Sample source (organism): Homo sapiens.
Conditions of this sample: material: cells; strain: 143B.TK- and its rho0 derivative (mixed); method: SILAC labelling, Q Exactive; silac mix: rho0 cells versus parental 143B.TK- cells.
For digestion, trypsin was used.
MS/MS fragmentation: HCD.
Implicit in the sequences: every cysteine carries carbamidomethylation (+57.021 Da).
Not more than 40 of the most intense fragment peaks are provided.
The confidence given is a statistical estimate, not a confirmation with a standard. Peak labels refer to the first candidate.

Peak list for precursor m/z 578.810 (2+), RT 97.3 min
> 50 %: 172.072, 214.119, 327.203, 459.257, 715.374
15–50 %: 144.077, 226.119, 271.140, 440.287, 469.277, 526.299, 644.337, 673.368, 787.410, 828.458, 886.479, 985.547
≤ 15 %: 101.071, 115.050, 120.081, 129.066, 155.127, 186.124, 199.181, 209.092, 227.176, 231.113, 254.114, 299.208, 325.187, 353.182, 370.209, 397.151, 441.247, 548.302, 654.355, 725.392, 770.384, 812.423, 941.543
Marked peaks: 469.277 [y5+]; 526.299 [y6+ +G]; 673.368 [y7+ +F]; 787.410 [y8+ +N]; 886.479 [y9+ +V]; 985.547 [y10+ +V]; 172.072 [b1+ +[+43.0058]-Q]; 271.140 [b2+ +V]; 370.209 [b3+ +V]; 770.384 [y8-NH3+]; 254.114 [b2-NH3+]; 353.182 [b3-NH3+]; 144.077 [a1+]; 186.124 [internal VN-CO]; 214.119 [internal VN]; 226.119 [internal GPA]; 101.071 [immonium Q]; 120.081 [immonium F]
Plausible peptides:
* [+43.0058]-QVVNFGPGPAK (very strong, 99%)
Intensity explained: 57%; Bond coverage: 6 of 10; Source protein: Phosphoserine aminotransferase (PSAT1, Q9Y617); Protein positions: 6-16; Neutral mass: 1155.605 Da; Residues whose order the peaks leave open: P7-K11